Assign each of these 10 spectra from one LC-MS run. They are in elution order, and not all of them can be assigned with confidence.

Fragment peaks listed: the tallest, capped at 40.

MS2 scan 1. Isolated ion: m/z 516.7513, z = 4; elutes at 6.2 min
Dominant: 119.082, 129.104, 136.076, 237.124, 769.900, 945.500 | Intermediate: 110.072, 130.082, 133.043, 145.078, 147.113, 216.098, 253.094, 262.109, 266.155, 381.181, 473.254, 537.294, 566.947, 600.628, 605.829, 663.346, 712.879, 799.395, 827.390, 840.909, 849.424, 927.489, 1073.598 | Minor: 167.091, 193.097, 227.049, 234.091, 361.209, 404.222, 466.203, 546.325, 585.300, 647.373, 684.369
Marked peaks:
mz,ion
237.12,a2
945.50,y8
136.08,imm. Y
769.90,y13^2+
110.07,imm. H
600.63,y15^3+
473.25,y8^2+
605.83,y10^2+
147.11,y1
566.95,y14^3+
663.35,y11^2+
927.49,y8-18
253.09,internal DH
712.88,y12^2+
133.04,imm. C(cam)
1073.60,y9
216.10,internal NT
840.91,y14-18^2+
684.37,internal PSNTK(+57.02)V
546.33,y4
361.21,y3
585.30,internal PSNTK(+57.02)
647.37,y5
466.20,internal NVDH
404.22,y10^3+
Peptide: TYTC(+57.02)NVDHKPSNTK(+57.02)VDK, 90%
PTMs: carbamidomethylation on C4 and carbamidomethylation on K14
Chemical formula: C86H138N26O31S
Monoisotopic mass: 2062.9742 Da
Precursor mass error: +0.9 ppm
Share of listed intensity explained: 74%
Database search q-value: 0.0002

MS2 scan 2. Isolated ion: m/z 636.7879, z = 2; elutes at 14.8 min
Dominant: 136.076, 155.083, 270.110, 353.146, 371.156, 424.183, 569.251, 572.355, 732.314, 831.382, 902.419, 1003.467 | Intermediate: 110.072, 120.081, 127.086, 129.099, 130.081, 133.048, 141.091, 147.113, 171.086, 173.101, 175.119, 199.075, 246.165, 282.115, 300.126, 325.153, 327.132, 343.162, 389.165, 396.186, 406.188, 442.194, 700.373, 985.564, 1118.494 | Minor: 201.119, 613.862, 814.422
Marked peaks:
mz,ion
732.31,y5
831.38,y6
353.15,b4-18
902.42,y7
270.11,b3
371.16,b4
424.18,b5-18
569.25,y4
155.08,b2
1003.47,y8
136.08,imm. Y
127.09,a2
175.12,y1
1118.49,y9
442.19,b5
327.13,internal YY
343.16,a4
406.19,y3
Peptide: (+26.02)-AGDTAVYYC(+57.02)AR, 90%
PTMs: an acetaldehyde adduct on the N-terminus and carbamidomethylation on C9
Monoisotopic mass: 1271.5605 Da
Precursor mass error: +0.6 ppm
Share of listed intensity explained: 77%
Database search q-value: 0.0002
Protein's organism: Homo sapiens

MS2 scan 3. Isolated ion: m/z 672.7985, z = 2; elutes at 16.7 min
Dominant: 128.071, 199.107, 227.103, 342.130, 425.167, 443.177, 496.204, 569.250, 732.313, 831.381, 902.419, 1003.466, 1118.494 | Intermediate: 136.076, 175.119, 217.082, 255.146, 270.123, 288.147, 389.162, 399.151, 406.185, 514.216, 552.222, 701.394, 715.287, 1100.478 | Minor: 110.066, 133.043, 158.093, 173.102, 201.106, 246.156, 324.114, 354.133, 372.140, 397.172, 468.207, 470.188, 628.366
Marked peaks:
mz,ion
732.31,y5
1118.49,y9
831.38,y6
199.11,a2
902.42,y7
227.10,b2
1003.47,y8
425.17,b4-18
342.13,b3
569.25,y4
496.20,b5-18
443.18,b4
514.22,b5
175.12,y1
1100.48,y9-18
406.19,y3
389.16,y3-17
136.08,imm. Y
552.22,y4-17
217.08,internal DT
715.29,y5-17
246.16,y2
158.09,y1-17
133.04,imm. C(cam)
Peptide: PEDTAVYYC(+57.02)AR, 85% or (+26.02)-AEDTAVYYC(+57.02)AR, 5%
The evidence is split between these peptides.
PTMs: carbamidomethylation on C9
Chemical formula: C58H85N15O20S
Monoisotopic mass: 1343.5816 Da
Precursor mass error: +0.6 ppm
Share of listed intensity explained: 88%

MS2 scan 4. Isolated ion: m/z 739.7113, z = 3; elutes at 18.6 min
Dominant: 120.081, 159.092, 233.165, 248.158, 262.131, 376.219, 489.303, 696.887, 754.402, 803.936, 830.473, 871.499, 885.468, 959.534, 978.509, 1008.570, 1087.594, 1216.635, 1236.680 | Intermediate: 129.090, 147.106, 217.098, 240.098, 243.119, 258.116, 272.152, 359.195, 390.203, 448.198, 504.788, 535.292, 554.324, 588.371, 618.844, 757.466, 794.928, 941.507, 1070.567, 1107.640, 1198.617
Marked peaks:
mz,ion
120.08,imm. F
803.94,y14^2+
885.47,y15^2+
754.40,y13^2+
696.89,y12^2+
1008.57,y8
978.51,y16^2+
159.09,imm. W
1236.68,y10
504.79,y8^2+
618.84,y10^2+
1107.64,y9
448.20,b3
794.93,y14-18^2+
554.32,y9^2+
757.47,y6
Peptide: FNWYVDGVEVHNAKTK(+57.02)PR, 35% or FNWYVDGVEVHNAK(+57.02)TKPR, 35% or something else, 30%
Localization is not certain.

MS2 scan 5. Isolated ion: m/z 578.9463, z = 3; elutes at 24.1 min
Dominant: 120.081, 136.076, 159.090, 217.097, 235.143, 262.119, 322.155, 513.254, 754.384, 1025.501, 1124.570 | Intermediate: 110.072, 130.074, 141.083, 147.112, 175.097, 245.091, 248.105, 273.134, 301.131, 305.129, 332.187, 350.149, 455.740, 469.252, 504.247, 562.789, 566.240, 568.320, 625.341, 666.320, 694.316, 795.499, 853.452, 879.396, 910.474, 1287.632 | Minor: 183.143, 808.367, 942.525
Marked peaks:
mz,ion
120.08,imm. F
1025.50,y9
159.09,imm. W
136.08,imm. Y
513.25,y9^2+
262.12,b2
1124.57,y10
754.38,y6
322.16,internal WY-28
910.47,y8
245.09,b2-17
469.25,y4
562.79,y10^2+
568.32,y5
147.11,y1
455.74,y8^2+
350.15,internal WY
301.13,internal NW
273.13,internal NW-28
853.45,y7
1287.63,y11
504.25,y9-18^2+
110.07,imm. H
Peptide: FNWYVDGVE(+57.02)VHNAK, 70% or something else, 30%

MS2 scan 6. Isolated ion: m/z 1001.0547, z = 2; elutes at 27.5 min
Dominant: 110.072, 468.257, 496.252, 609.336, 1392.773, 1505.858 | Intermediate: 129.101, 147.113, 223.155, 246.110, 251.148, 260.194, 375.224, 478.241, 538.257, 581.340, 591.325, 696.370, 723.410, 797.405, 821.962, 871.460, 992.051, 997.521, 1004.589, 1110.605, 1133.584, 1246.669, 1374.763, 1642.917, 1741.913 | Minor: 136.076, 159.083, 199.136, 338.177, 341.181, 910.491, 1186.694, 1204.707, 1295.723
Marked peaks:
mz,ion
1392.77,y12
496.25,b5
609.34,b6
468.26,a5
110.07,imm. H
1505.86,y13
581.34,a6
871.46,b16^2+
260.19,y2
797.41,y7
997.52,y9
1374.76,y12-18
591.33,b6-18
147.11,y1
129.10,y1-18
821.96,y14^2+
1741.91,b16
1110.61,y10
1004.59,b9
478.24,b5-18
1642.92,y14
992.05,parent-18^2+
375.22,y3
246.11,b3
723.41,b14-18^2+
1204.71,b11
136.08,imm. Y
1295.72,y11
341.18,b4-18
910.49,y8
1186.69,b11-18
Peptide: SASLHLPK(+57.02)LSITGTYDLK, 90%
PTMs: carbamidomethylation on K8
Chemical formula: C90H149N23O28
Monoisotopic mass: 2000.0942 Da
Precursor mass error: +0.3 ppm
Share of listed intensity explained: 85%
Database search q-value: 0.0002
Protein's organism: Homo sapiens

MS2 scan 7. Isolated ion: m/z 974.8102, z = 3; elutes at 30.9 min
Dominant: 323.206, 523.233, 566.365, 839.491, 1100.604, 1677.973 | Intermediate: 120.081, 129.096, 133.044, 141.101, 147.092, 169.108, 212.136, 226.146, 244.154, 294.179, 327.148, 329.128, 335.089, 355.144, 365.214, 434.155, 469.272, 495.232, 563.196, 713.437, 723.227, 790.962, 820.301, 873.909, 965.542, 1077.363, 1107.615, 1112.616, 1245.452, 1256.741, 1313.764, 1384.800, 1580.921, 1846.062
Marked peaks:
mz,ion
839.49,y16^2+
1100.60,y21^2+
566.37,y5
1677.97,y16
523.23,internal PPC(+57.02)PA
323.21,internal PPK
1313.76,y12
1580.92,y15
723.23,b5
1245.45,b10
1077.36,b8
1384.80,y13
355.14,internal C(+57.02)PP
120.08,imm. F
1256.74,y11
335.09,b2
713.44,y6
294.18,internal PPV
329.13,internal C(+57.02)PA
790.96,y15^2+
434.16,b3
563.20,b4
1846.06,y18
133.04,imm. C(cam)
Peptide: C(+71.04)C(+57.02)VEC(+57.02)PPC(+57.02)PAPPVAGPSVFLFPPKPK, 40% or something else, 60%

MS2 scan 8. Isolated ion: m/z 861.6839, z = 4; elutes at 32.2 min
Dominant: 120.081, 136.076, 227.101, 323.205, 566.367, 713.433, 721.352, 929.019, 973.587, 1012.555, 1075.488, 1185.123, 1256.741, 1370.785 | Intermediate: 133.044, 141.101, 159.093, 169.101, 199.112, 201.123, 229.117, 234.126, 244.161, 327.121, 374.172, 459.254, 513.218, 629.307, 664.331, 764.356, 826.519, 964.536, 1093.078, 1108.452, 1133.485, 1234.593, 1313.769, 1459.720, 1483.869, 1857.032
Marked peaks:
mz,ion
566.37,y5
929.02,y17^2+
1370.79,y13
120.08,imm. F
1075.49,b9
136.08,imm. Y
1185.12,y22^2+
713.43,y6
973.59,y8
227.10,internal PE
323.21,internal PPK
1256.74,y11
721.35,b6
1483.87,y14
1313.77,y12
374.17,internal PEF
201.12,a2
1093.08,y20^2+
826.52,y7
229.12,b2
133.04,imm. C(cam)
1857.03,y17
664.33,b5
964.54,y18^2+
Peptide: VESK(+57.02)YGPPC(+57.02)PSC(+57.02)PAPEFLGGPSVFLFPPKPK, 65% or something else, 35%

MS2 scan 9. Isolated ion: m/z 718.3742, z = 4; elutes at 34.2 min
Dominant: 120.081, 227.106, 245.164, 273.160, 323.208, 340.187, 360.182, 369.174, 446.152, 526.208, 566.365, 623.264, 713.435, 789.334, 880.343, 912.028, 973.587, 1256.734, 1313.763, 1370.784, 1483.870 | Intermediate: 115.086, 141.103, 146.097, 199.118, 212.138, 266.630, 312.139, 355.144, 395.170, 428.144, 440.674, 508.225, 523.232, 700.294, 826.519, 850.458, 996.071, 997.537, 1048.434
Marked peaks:
mz,ion
566.37,y5
912.03,y17^2+
526.21,b4
880.34,b7
1370.78,y13
340.19,internal PEL
623.26,b5
713.44,y6
120.08,imm. F
323.21,internal PPK
1256.73,y11
973.59,y8
1483.87,y14
1313.76,y12
1048.43,b9
826.52,y7
440.67,b7^2+
523.23,internal PPC(+57.02)PA
355.14,internal C(+57.02)PP
996.07,y19^2+
Peptide: (+26.02)-THTC(+57.02)PPC(+57.02)PAPELLGGPSVFLFPPKPK, 35% or something else, 65%

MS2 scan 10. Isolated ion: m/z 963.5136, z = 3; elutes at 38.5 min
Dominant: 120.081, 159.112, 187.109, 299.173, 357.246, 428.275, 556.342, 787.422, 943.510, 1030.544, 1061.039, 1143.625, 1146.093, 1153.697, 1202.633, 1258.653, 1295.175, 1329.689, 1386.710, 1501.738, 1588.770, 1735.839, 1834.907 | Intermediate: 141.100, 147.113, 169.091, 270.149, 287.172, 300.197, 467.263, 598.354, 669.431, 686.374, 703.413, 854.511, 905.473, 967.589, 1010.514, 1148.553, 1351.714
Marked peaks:
mz,ion
1030.54,y10
159.11,a2
357.25,y3
187.11,b2
943.51,y9
1386.71,y14
787.42,y7
299.17,internal LGQ
1146.09,y22^2+
1143.63,y11
1258.65,y12
1295.18,y25^2+
1202.63,y23^2+
1329.69,y13
1061.04,y20^2+
120.08,imm. F
686.37,y6
147.11,y1
1010.51,y19^2+
1351.71,y26^2+
467.26,b5-18
598.35,b6
Peptide: SVLGQLGITK(+58.01)VFSNGADLSGVTEEAPLK, 70% or something else, 30%

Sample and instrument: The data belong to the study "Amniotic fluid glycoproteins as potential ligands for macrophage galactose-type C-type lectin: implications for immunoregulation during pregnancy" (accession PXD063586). Taxon: Homo sapiens. The study tests whether human amniotic fluid glycoproteins bind the macrophage galactose-type C-type lectin (MGL, CLEC10A), a possible immunoregulatory route during pregnancy. Amniotic fluid proteins were isolated by MGL pull-down and by the GalNAc-binding lectins WFL and VVL, and identified by LC-MS/MS. MGL-isolated proteins were also separated by gel into fractions. Sample details: material: amniotic fluid. Digest: trypsin. Source instrument: Orbitrap Exploris 480.